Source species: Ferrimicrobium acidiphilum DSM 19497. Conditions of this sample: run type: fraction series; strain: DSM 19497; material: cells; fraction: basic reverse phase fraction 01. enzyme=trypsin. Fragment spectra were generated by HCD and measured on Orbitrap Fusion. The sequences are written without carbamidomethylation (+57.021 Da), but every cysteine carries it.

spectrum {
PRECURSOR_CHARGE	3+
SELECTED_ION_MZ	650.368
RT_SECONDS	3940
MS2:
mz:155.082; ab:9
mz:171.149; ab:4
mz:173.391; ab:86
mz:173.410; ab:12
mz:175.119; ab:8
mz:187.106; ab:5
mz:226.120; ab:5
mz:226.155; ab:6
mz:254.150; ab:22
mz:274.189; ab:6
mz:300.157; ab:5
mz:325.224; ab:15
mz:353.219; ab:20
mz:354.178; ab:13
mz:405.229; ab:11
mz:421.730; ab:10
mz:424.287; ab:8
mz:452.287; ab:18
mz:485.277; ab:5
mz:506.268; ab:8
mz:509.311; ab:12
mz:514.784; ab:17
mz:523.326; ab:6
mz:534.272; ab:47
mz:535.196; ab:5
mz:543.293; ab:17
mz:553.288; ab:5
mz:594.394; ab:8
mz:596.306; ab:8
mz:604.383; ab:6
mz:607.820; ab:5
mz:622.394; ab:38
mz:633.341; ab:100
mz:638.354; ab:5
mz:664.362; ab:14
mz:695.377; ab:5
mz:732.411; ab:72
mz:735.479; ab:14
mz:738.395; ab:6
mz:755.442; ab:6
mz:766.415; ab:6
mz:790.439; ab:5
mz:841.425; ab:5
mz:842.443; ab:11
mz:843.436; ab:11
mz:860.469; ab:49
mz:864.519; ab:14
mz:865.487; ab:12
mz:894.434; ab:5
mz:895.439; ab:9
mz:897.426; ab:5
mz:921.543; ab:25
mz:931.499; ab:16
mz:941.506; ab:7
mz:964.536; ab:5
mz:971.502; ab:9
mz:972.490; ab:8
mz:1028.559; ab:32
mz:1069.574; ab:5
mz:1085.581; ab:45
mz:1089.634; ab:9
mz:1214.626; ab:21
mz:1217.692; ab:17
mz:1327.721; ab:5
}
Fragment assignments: b2 155.082, y1 175.119, GPA internal 226.120, a3 226.155, b3 254.150, y2 274.189, IEG internal 300.157, a4 325.224, b4 353.219, GPAQ internal 354.178, y3 405.229, y7-H2O++ 421.730, b5 452.287, y9-NH3++ 506.268, b6 509.311, y9++ 514.784, y4 534.272, y10++ 543.293, b7-H2O 604.383, y11++ 607.820, b7 622.394, y5 633.341, y12++ 664.362, y6 732.411, b8 735.479, y15-NH3++ 790.439, y7-NH3 843.436, y7 860.469, b9 864.519, b10 921.543, y8 931.499, y9 1028.559, y10 1085.581, b12 1089.634, y11 1214.626, b13 1217.692
Rank 1: GPVVVGIIEGPAQVVEMVR (almost certain, 99%)
Mods: none; Formula: C87H149N23O25S; Intensity explained: 74%; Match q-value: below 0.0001; Protein: Nucleoside diphosphate kinase (ndk, A0A0D8FYY3); Taxon: Ferrimicrobium acidiphilum; Measured neutral mass: 1948.082 Da